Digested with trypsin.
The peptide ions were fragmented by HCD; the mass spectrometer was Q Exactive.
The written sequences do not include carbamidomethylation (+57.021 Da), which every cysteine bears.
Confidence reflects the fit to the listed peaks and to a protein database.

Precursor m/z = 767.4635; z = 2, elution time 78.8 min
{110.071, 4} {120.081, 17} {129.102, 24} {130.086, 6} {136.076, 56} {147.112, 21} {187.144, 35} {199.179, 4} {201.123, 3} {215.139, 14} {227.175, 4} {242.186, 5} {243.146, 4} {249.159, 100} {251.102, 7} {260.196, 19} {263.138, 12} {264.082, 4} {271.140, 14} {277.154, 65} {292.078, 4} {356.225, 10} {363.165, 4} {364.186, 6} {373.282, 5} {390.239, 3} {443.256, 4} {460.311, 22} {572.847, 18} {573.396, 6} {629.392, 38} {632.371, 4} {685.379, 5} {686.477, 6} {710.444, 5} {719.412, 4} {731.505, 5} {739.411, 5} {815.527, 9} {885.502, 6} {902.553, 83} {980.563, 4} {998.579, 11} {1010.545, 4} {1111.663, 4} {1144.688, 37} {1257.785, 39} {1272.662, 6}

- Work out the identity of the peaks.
  y_1-H2O	129.102
y_1-NH3	130.086
immonium Y	136.076
y_1	147.112
int(IL-CO)	199.179
int(LS)	201.123
int(IL)	227.175
y_2-H2O	242.186
a_2	249.159
y_2	260.196
b_2	277.154
y_3	373.282
b_3	390.239
y_4	460.311
y_9^2+	572.847
y_5	573.396
y_10^2+	629.392
b_4	632.371
y_6	686.477
b_5	719.412
y_7	815.527
y_8	902.553
y_9	1144.688
y_10	1257.785

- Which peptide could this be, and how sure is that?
  1. YILK(gg)SELLSLLK: 0.99

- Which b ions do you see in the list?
  b2, b3, b4 and b5.

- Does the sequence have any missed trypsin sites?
  Zero missed sites.

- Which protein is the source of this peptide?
  Ras association domain-containing protein 4 (Rassf4, Q8CB96), residues 18 to 29.